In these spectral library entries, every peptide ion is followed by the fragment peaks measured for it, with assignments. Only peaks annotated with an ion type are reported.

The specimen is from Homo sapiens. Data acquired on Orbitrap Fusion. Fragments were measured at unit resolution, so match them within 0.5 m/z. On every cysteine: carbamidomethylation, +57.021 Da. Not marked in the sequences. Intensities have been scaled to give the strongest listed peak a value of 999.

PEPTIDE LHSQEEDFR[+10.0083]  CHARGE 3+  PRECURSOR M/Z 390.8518
110.11[341] [imm H] 120.16[400] [imm F] 167.08[182] [y1-H2O or y2^2+] 185.18[385] [y1] 223.17[116] [a2] 234.12[164] [b4^2+ or b2-NH3]
251.13[581] [b2] 314.20[126] [y2-H2O] 320.15[139] [b3-H2O] 332.21[999] [y2] 338.11[180] [b3] 447.17[206] [y3]
466.20[66] [b4] 558.24[106] [y4-H2O] 576.26[70] [y4] 595.29[42] [b5]
Probability: 0.99

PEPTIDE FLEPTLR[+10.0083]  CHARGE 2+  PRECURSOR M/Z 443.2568
167.07[72] [y1-H2O] 185.12[344] [y1] 233.15[850] [a2] 243.11[54] [b2-H2O] 261.13[208] [b2] 280.14[71] [y2-H2O]
298.19[69] [y2] 381.19[46] [y3-H2O] 399.22[90] [y3] 478.28[180] [y4-H2O] 496.32[999] [y4] 497.31[149] [y4 isotope]
607.29[184] [y5-H2O] 625.33[452] [y5] 738.39[163] [y6] 739.35[70] [y6 isotope]
Probability: 0.99

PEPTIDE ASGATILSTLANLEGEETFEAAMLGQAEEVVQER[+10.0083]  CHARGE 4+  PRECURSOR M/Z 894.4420
159.01[156] [b2] 185.04[269] [y1] 197.95[130] [b3-H2O] 314.04[283] [y2] 370.16[190] [b5-H2O] 442.21[272] [y3]
483.16[218] [b6-H2O] 501.16[198] [b6] 541.28[554] [y4] 542.30[159] [y4 isotope] 596.28[226] [b7-H2O] 614.35[255] [b7]
640.30[275] [y5] 641.22[152] [y5 isotope] 769.38[307] [y6] 784.28[211] [b9-H2O] 897.47[172] [b10-H2O] 898.33[598] [y7]
899.31[293] [y7 isotope] 969.39[563] [y8] 970.41[373] [y8 isotope] 1079.45[134] [y9-H2O or y19-H2O^2+] 1097.44[243] [y9] 1137.43[166] [y10-NH3]
1154.47[999] [y10] 1155.45[883] [y10 isotope] 1267.55[352] [y11] 1268.49[351] [y11 isotope] 1398.61[224] [y12] 1469.57[183] [y13]
Probability: 0.99